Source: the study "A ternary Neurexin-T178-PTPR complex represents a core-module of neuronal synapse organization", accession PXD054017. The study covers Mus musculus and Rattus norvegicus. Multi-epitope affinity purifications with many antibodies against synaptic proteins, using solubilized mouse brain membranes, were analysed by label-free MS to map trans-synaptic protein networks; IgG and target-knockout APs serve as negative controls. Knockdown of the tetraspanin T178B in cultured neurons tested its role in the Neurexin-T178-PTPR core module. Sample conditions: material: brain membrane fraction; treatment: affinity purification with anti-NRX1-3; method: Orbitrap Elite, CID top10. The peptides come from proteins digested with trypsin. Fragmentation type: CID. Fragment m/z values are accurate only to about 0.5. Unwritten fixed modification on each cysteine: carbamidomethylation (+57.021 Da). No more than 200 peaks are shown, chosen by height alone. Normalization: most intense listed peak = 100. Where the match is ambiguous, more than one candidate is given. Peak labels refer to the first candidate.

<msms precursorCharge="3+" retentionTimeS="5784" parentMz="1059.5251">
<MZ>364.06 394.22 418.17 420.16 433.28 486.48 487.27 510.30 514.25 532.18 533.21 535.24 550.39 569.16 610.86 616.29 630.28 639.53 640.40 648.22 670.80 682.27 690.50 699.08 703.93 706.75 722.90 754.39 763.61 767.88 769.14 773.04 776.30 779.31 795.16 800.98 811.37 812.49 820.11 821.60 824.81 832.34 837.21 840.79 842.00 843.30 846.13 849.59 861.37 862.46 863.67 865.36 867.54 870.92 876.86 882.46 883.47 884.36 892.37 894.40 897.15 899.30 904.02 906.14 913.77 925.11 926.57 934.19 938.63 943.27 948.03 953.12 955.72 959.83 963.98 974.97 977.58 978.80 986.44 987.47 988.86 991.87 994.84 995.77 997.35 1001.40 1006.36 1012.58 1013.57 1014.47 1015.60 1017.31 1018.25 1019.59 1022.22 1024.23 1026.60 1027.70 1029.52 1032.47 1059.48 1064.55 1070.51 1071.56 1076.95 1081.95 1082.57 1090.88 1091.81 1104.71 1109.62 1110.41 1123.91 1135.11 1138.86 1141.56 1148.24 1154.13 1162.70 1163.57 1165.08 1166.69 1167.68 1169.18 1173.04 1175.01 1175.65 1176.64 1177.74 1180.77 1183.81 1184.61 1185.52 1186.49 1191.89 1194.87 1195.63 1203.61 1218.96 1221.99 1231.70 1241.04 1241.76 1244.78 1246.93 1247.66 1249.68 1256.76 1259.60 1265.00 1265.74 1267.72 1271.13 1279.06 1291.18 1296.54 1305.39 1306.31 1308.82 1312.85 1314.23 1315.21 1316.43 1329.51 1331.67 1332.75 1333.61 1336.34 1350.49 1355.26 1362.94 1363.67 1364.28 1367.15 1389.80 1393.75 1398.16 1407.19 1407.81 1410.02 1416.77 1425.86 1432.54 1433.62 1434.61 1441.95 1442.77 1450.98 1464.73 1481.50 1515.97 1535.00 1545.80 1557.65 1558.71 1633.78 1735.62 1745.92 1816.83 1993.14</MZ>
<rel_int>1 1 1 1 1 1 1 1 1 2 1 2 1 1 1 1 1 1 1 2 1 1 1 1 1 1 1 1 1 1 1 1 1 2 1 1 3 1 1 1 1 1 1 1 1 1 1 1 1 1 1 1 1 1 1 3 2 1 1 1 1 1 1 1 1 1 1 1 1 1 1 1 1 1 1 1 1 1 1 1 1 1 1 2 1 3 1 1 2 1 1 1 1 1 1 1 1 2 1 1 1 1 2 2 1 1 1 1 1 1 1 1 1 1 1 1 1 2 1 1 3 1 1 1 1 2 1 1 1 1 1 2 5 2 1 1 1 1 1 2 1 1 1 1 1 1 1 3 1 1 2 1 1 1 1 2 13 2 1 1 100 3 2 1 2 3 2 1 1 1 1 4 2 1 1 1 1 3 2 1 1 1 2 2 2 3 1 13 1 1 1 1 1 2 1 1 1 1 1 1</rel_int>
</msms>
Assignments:
mz,ion
535.24,y4
811.37,y6 +YI
882.46,y7 +A
1013.57,y8 +M
1185.52,y10 +N[+0.9840]G
1332.75,y11 +F
1165.08,y20++
1221.99,y21++ +N
1314.23,y23++ +PS
1363.67,y24++ +V
1407.19,y25++ +S
1450.98,y26++ +S
1305.39,y23-H2O++
1441.95,y26-H2O++
812.49,y6 iso1
883.47,y7 iso1
1014.47,y8 iso1
1186.49,y10 iso1
1333.61,y11 iso1
Putative peptide: YLSSVPSNFIGHLQSLTFN[+0.9840]GMAYIDLCK (confidence 0.90)
Formula: C144H218N34O43S2; Calculated mass: 3175.5358 Da; Precursor mass error: +5.5 ppm